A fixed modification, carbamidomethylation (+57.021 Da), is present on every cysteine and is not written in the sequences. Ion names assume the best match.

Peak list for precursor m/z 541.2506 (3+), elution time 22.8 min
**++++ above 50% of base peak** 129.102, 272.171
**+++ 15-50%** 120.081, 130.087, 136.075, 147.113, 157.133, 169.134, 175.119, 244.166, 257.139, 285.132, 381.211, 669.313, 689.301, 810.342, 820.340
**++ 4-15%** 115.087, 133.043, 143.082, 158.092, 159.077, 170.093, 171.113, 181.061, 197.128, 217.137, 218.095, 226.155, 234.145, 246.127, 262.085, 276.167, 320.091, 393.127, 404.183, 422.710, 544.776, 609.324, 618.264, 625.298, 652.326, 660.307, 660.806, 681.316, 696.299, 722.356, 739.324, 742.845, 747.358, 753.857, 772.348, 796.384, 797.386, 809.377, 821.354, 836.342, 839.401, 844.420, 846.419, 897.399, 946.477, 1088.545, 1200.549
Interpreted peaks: y1 +K 147.11 | y2 +S 234.15 | y3 +F 381.21 | y5 +LD 609.32 | y10 1200.55 | y11 2+ +H 669.31 | y12 2+ +F 742.85 | b2 +HF 285.13 | y1-H2O 129.10 | y1-NH3 130.09 | y11-H2O 2+ 660.31 | y11-NH3 2+ 660.81 | b3-H2O 404.18 | a2 257.14 | imm. F 120.08 | imm. C(cam) 133.04
Peptide: HFHSECSKLDFSK
Confidence in the match: 99%
Bonds covered: 7 of 12
Probably mixed in: NM(ox)MAACDPR, 2+, precursor 541.21. Ions: y1 175.12 | b2 262.09 | y2 272.17 | b3 393.13 | y5 618.26 | y6 689.30 | y7 820.34

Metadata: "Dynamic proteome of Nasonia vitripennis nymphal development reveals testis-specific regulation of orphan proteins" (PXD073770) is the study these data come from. Source organism: Nasonia vitripennis. Proteolysis: trypsin. These spectra were measured on Q Exactive HF.